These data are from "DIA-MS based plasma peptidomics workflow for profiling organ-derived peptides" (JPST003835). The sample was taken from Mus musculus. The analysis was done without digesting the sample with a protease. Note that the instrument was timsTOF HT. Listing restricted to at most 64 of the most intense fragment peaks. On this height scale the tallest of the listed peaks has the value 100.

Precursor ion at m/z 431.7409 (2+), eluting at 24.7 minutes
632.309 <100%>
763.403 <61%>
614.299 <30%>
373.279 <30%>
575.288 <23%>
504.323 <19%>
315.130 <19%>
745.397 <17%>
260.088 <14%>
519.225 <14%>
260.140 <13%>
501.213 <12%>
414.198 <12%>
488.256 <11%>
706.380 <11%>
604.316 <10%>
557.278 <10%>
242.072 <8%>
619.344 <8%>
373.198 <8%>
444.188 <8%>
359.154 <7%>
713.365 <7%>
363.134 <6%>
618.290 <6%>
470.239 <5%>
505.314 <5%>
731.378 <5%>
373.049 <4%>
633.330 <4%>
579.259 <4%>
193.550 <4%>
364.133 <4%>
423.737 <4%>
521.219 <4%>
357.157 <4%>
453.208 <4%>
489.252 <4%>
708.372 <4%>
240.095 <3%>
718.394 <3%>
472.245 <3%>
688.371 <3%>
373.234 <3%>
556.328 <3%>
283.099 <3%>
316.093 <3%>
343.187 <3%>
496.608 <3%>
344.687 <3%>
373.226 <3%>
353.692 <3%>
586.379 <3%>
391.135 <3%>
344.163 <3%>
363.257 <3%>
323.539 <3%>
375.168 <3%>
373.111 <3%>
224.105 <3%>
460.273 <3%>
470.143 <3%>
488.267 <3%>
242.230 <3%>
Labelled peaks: 373.279 [y(3)]; 504.323 [y(4)]; 619.344 [y(5)]; 706.380 [y(6)]; 353.692 [y(6)^2]; 763.403 [y(7)]; 359.154 [b(4)]; 618.290 [b(6)]; 731.378 [b(7)]; 688.371 [y(6)-H2O]; 344.687 [y(6)-H2O^2]; 745.397 [y(7)-H2O]; 373.198 [y(7)-H2O^2]; 713.365 [b(7)-H2O]; 260.088 [internal GSD]; 373.226 [internal MKL]; 375.168 [internal DMK]; 488.256 [internal DMKL]
ID: VGSDMKLL (0.99)
PTMs: none
Formula: C37H67N9O12S
Theoretical neutral mass: 861.4630 Da
Precursor error: +4.9 ppm
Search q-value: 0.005
Protein match: Prolow-density lipoprotein receptor-related protein 1 (Lrp1, Q91ZX7)
Protein's organism: Mus musculus
Precursor neutral mass: 861.467 Da